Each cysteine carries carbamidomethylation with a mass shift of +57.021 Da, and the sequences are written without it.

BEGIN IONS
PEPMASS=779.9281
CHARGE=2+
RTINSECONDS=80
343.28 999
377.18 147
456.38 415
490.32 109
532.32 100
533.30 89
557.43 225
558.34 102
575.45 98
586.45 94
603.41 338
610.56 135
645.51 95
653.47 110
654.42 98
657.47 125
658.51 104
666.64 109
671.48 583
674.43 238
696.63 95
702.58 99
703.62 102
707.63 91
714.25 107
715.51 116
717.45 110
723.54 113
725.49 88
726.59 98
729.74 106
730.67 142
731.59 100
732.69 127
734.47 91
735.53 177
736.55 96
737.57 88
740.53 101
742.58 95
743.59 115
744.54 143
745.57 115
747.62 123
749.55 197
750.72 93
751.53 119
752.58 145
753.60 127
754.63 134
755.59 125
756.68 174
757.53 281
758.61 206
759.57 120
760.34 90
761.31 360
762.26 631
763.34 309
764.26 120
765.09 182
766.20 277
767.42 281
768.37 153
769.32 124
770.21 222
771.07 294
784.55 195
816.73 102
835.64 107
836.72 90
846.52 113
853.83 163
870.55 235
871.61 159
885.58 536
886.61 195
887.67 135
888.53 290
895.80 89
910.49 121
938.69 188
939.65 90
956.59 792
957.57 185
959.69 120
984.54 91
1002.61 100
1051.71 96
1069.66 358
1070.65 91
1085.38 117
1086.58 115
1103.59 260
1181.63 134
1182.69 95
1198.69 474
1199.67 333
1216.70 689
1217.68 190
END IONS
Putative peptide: FNDLLATLNTLPAR (firm, 99%)
Molecular formula: C70H115N19O21 | Calculated mass: 1557.8515 Da | Precursor error: -6.3 ppm | Cleavages seen: 9 of 13 | Observed mass: 1557.842 Da | Stretches of unproven order: F1-D3, P12-R14
Fragment matches: {"343.28": "y3", "456.38": "y4", "557.43": "y5", "671.48": "y6", "784.55": "y7", "885.58": "y8", "956.59": "y9", "1069.66": "y10", "377.18": "b3", "490.32": "b4", "603.41": "b5", "674.43": "b6", "888.53": "b8", "1002.61": "b9", "1103.59": "b10", "1216.70": "b11", "653.47": "y6-H2O", "1051.71": "y10-H2O", "586.45": "b5-NH3", "657.47": "b6-NH3", "870.55": "b8-H2O", "984.54": "b9-H2O", "1198.69": "b11-H2O", "771.07": "precursor-H2O++", "558.34": "y5 13C", "871.61": "b8-H2O 13C", "886.61": "y8 13C", "957.57": "y9 13C", "1070.65": "y10 13C", "1199.67": "b11-H2O 13C", "1217.68": "b11 13C"}

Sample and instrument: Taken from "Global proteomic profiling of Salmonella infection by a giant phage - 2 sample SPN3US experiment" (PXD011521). enzyme=trypsin. For these measurements the instrument was LTQ Orbitrap Velos. Expect fragment mass errors of up to 0.5 m/z.